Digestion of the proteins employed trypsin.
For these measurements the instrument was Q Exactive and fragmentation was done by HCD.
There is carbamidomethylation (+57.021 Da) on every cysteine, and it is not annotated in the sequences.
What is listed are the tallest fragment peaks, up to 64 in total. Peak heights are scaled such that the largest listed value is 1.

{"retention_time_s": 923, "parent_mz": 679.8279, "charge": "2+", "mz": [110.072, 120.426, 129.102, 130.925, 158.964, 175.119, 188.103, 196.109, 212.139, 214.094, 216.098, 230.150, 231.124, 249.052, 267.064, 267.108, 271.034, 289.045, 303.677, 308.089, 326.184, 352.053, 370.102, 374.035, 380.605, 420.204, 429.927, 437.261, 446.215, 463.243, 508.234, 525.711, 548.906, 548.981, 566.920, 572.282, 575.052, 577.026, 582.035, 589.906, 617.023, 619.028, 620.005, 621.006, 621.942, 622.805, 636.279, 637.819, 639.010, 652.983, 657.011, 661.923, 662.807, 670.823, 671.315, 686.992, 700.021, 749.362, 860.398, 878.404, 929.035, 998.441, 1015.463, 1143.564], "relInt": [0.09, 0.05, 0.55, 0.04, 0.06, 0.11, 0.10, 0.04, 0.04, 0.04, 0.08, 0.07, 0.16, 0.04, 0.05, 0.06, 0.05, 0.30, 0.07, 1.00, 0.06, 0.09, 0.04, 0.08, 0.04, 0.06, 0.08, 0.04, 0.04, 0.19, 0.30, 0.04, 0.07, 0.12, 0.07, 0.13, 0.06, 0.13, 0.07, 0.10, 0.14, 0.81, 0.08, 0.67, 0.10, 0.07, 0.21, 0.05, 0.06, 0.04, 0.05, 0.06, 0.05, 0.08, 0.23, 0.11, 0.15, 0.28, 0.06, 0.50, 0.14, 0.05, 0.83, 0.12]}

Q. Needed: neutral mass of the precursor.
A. Mass (neutral) 1357.641 Da, computed as (m/z − 1.00728) × 2.

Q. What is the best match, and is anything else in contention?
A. NTKHEISEMNR (99%)

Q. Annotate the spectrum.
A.
110.07	imm(H)
175.12	y1
188.10	a2
216.10	b2
326.18	b3-H2O
420.20	y3
463.24	b4-H2O
508.23	y8++
572.28	y9++
622.81	y10++
636.28	y5
670.82	precursor-H2O++
671.32	precursor-NH3++
749.36	y6
860.40	y7-H2O
878.40	y7
998.44	y8-NH3
1015.46	y8
1143.56	y9

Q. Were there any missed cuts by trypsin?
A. Total missed: 1 (after K3).

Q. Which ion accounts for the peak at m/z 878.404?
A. m/z 878.404 is assigned as y7, that is, the last 7 residues (EISEMNR), charge 1+.

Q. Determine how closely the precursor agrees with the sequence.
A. The computed m/z is 679.8277; the error is therefore +0.3 ppm.

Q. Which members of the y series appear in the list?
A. y1, y3, y5, y6, y7, y8, y9 and y10.